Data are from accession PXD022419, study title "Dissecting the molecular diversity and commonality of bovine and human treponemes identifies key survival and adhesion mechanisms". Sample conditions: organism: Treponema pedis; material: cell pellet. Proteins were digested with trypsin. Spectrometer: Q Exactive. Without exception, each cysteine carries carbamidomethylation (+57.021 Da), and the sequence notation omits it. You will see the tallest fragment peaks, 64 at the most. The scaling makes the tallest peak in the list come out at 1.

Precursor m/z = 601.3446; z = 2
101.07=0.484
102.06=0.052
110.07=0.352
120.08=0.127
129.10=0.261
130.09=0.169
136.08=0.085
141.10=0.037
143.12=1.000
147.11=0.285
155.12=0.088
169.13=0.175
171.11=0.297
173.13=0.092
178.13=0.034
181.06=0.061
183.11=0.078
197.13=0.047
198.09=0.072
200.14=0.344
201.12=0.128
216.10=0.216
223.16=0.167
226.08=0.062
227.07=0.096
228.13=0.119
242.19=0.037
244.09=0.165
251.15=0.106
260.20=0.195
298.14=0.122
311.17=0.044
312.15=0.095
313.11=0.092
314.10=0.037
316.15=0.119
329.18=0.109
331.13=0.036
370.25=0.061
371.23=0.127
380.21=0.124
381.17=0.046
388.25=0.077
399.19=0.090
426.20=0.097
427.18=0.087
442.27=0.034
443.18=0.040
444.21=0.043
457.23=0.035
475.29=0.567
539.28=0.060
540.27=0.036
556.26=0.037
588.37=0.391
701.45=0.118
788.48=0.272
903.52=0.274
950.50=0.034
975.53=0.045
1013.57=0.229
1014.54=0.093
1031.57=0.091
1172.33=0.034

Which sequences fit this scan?
AVQDSIISQLK
Confidence in the match: almost certain
Alternative assignments: none

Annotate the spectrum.
143.12 is a2; 475.29 is y4; 588.37 is y5; 200.14 is int VQ-CO; 171.11 is b2; 147.11 is y1; 903.52 is y8; 788.48 is y7; 129.10 is y1-H2O; 1013.57 is y9-H2O; 216.10 is int SQ; 260.20 is y2; 130.09 is y1-NH3; 244.09 is int QD; 201.12 is int SI; 371.23 is y3-NH3; 298.14 is int DSI-H2O; 316.15 is int DSI; 228.13 is int VQ; 701.45 is y6; 329.18 is int ISQ; 1014.54 is y9-NH3; 173.13 is int SI-CO; 313.11 is int QDS-H2O; 1031.57 is y9; 183.11 is int SI-H2O; 388.25 is y3; 198.09 is int SQ-H2O; 370.25 is y3-H2O; 311.17 is int ISQ-H2O; 444.21 is int QDSI; 242.19 is y2-H2O; 331.13 is int QDS; 442.27 is int IISQ

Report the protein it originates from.
Outer membrane protein beta-barrel domain-containing protein (TPE_2784, S6A5C7, Treponema pedis), residues 39 to 49.

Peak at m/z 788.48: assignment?
It is y7 at m/z 788.48: the last 7 residues (SIISQLK), charge 1+.

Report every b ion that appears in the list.
b2.

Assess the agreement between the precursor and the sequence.
Calculated m/z 601.3430 implies an error of +2.7 ppm.